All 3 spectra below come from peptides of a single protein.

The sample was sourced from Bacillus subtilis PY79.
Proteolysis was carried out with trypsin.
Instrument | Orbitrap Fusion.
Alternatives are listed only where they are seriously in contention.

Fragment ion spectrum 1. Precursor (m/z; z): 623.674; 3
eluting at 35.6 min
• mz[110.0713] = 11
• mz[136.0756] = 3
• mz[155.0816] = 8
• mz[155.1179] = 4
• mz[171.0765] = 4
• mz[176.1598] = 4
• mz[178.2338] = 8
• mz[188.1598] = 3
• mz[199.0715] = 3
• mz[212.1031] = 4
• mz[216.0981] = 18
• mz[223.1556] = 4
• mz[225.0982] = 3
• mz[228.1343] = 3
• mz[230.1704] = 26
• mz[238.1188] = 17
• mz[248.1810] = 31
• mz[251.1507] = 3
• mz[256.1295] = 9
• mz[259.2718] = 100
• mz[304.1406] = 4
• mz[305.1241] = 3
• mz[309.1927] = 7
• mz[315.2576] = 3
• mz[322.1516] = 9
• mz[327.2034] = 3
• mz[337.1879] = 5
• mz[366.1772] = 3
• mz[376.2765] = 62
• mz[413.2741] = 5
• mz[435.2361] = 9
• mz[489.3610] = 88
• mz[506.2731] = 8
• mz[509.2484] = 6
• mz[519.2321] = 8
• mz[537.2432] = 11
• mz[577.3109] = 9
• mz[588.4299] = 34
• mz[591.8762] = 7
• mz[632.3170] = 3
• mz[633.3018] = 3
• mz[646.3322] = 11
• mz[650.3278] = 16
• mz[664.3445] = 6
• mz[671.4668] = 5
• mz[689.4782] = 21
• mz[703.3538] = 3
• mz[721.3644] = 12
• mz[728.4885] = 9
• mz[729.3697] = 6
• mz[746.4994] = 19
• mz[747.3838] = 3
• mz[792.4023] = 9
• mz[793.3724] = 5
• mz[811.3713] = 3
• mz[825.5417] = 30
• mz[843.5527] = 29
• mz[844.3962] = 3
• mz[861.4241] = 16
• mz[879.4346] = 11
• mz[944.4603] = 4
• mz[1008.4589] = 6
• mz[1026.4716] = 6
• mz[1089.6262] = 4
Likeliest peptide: TNPSHIAASM(+15.99)PGTVIK(+229.16)
P(correct): 99%
Interpreted peaks: y2 (489.36); y1 (376.28); y3 (588.43); y6-H2O (825.54); y6 (843.55); whole tag (230.17); y4 (689.48); y5 (746.50); b2 (216.10); internal-PGT-H2O (238.12); b6 (650.33); b9-H2O (861.42); b7 (721.36); b5 (537.24); imm H (110.07); b9 (879.43); y5-H2O (728.49); internal-PSHI (435.24); b8 (792.40); internal-PGT (256.13); internal-PSH (322.15); internal-PSHIAA (577.31); internal-PG (155.08); internal-PSHIA (506.27); b5-H2O (519.23); b10 (1026.47); a5 (509.25); b10-H2O (1008.46); y6-H2O²⁺ (413.27); y4-H2O (671.47); internal-HI-CO (223.16); internal-PSH-H2O (304.14); internal-NP (212.10); internal-HI (251.15); internal-SH (225.10); b6-H2O (632.32); b7-H2O (703.35); b15²⁺ (747.38); b6-NH3 (633.30); b2-NH3 (199.07)

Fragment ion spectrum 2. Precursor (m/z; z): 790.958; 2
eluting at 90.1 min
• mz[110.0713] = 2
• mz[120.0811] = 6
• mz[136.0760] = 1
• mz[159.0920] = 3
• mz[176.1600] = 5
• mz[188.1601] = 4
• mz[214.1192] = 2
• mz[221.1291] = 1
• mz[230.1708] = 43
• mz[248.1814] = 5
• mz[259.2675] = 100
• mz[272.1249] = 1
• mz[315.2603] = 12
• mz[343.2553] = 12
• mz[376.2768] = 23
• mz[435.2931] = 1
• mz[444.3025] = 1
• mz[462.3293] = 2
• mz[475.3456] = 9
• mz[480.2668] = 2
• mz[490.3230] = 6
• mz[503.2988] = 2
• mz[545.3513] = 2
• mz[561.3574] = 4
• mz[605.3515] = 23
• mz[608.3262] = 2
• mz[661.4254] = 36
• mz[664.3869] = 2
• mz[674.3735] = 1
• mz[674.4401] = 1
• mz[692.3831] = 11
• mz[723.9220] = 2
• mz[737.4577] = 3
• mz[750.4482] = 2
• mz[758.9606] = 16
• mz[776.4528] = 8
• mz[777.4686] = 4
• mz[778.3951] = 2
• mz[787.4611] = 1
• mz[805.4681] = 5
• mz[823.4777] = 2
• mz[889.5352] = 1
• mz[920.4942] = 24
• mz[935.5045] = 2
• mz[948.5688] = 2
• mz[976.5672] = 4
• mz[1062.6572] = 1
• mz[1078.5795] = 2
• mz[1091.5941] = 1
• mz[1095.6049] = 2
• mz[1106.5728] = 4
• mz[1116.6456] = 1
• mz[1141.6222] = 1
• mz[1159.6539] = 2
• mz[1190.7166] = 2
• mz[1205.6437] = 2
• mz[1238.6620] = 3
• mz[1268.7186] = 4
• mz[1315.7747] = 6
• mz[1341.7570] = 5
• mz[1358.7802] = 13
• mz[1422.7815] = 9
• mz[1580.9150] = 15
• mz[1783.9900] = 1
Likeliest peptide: (+229.16)-IFDSLN(+0.98)WVK(+229.16)
P(correct): 99%
Interpreted peaks: whole tag (230.17); y3 (661.43); b6 (920.49); b3 (605.35); y1 (376.28); precursor (1580.92); a1 (315.26); b1 (343.26); b4 (692.38); y2 (475.35); y4 (776.45); b2 (490.32); imm F (120.08); b5 (805.47); b7 (1106.57); a5 (777.47); y6 (976.57); y8 (1238.66); imm W (159.09); a7 (1078.58); b8 (1205.64); a4 (664.39); a2 (462.33); y7 (1091.59); y5 (889.54); b4-H2O (674.37); b5-H2O (787.46)

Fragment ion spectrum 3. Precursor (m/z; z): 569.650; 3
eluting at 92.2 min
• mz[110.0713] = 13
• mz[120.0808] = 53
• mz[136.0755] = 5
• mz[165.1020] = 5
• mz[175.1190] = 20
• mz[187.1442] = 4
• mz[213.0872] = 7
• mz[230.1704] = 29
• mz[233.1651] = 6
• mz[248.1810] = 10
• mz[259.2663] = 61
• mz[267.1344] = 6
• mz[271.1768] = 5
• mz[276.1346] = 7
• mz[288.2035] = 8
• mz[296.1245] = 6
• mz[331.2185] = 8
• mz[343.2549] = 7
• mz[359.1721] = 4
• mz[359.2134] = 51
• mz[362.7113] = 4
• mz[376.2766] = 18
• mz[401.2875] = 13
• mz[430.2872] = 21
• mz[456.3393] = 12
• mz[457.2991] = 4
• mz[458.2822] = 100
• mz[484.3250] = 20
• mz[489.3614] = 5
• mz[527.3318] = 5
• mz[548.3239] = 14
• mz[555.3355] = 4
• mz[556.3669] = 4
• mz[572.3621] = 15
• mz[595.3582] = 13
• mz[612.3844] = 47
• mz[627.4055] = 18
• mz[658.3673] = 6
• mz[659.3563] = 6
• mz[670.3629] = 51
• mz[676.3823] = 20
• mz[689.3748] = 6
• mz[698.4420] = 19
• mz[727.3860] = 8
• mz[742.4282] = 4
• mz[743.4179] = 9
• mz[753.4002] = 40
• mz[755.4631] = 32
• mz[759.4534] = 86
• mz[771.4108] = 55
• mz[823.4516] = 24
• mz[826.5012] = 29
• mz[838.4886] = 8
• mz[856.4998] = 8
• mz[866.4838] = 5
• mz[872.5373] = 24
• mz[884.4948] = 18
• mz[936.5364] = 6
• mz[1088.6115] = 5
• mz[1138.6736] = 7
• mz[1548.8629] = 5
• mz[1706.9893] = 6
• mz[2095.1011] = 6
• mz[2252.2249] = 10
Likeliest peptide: (+229.16)-EVPN(+0.98)TLFQM(+15.99)LLR
P(correct): 99%
Interpreted peaks: b2 (458.28); y6-CH4SO (759.45); b5 (771.41); imm F (120.08); b4 (670.36); b1 (359.21); y5-CH4SO (612.38); b5-H2O (753.40); whole tag (230.17); y7-CH4SO (872.54); y6 (823.45); a2 (430.29); y4-CH4SO (484.33); y1 (175.12); y5 (676.38); b6 (884.49); y4 (548.32); y3 (401.29); a5 (743.42); a6 (856.50); a1 (331.22); y2 (288.20); internal-PN(+0.98) (213.09); internal-FQ (276.13); y7 (936.54); y5-NH3 (659.36); b6-H2O (866.48); y2-NH3 (271.18); y9-CH4SO (1088.61); b3 (555.34)

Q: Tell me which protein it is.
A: Pyruvate carboxylase (pyc, Q9KWU4).

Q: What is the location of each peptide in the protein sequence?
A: EVPNTLFQMLLR (604-615), IFDSLNWVK (647-655), TNPSHIAASMPGTVIK (1075-1090).

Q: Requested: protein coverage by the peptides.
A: A total of 37 of 1148 residues (3%).